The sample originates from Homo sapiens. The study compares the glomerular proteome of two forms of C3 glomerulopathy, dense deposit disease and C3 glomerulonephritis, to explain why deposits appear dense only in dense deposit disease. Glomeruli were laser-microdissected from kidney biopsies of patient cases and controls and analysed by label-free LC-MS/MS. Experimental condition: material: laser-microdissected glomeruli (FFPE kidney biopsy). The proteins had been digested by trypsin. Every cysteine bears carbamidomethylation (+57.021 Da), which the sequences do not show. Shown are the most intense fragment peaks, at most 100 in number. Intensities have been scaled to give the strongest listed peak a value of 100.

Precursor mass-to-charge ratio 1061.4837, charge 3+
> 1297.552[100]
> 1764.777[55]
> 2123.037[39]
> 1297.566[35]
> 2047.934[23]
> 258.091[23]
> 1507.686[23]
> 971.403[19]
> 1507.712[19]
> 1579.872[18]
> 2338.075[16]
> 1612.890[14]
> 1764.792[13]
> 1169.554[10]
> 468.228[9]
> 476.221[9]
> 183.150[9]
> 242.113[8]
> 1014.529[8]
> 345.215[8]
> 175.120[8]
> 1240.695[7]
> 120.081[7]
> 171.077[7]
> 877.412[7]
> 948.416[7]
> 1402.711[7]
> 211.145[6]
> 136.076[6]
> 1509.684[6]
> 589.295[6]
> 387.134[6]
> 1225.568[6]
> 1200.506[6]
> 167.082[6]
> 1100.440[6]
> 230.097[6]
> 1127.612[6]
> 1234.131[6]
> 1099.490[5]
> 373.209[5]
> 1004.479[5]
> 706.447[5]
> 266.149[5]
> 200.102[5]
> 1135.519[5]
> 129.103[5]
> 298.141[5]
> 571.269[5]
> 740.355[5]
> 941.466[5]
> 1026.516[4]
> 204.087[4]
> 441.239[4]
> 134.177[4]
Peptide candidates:
* SGSMLISEACVPSVPCPLPTQGGFSSCSGGR [0.90]
Modifications: only the fixed ones
Monoisotopic mass: 3181.4301 Da
Precursor error: -0.3 ppm
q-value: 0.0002
Species: Homo sapiens
Observed mass: 3181.429 Da
Ion assignments: 120.081 [immonium F], 175.120 [y1], 468.228 [internal PCPL], 476.221 [b5], 589.295 [b6], 971.403 [y10], 1135.519 [b11], 1200.506 [y12], 1297.566 [y13], 1507.686 [y15], 1764.777 [y17], 2047.934 [y20]